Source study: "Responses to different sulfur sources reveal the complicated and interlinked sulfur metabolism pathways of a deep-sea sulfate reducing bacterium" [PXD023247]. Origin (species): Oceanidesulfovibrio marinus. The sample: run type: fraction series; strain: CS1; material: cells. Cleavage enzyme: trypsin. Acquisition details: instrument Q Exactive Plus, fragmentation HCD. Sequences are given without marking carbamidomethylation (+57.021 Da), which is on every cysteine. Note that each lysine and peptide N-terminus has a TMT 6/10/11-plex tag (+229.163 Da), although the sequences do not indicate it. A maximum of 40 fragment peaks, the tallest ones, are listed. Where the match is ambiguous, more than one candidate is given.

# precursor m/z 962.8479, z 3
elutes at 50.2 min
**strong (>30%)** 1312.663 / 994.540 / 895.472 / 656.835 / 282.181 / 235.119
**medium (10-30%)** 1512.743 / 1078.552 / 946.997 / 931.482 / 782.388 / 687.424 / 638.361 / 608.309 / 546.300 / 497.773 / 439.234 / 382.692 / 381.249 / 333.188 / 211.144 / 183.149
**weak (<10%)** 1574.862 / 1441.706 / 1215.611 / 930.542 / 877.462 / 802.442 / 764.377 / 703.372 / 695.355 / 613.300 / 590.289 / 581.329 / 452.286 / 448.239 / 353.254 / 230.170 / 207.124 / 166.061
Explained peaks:
y3 +TGR	333.188
y5 +QE	590.289
y6 +L	703.372
y7 +V	802.442
y8 +E	931.482
y9 +F	1078.552
y10 +H	1215.611
y10²⁺	608.309
y11 +P	1312.663
y11²⁺	656.835
y12 +E	1441.706
y13 +A	1512.743
y17²⁺	946.997
b4	695.355
b5 +S	782.388
b6 +I	895.472
b7 +V	994.540
b13	1574.862
b5-H2O	764.377
b6-H2O	877.462
int. PI-CO	183.149
int. PH-CO	207.124
int. PI	211.144
int. PH	235.119
int. PIA	282.181
int. VPIA	381.249
int. PIAVA	452.286
int. PIAVAE	581.329
whole tag	230.170
Match: NTSYSIVPIAVAEPHFEVLQETGR, probability 0.99
Mods: only the fixed ones; Monoisotopic mass: 2885.5126 Da; Matched intensity: 81%; Organism: Oceanidesulfovibrio marinus; Precursor neutral mass: 2885.522 Da; Order not shown by the fragments: N1-Y4, P8-V11, Q20-E21, T22-R24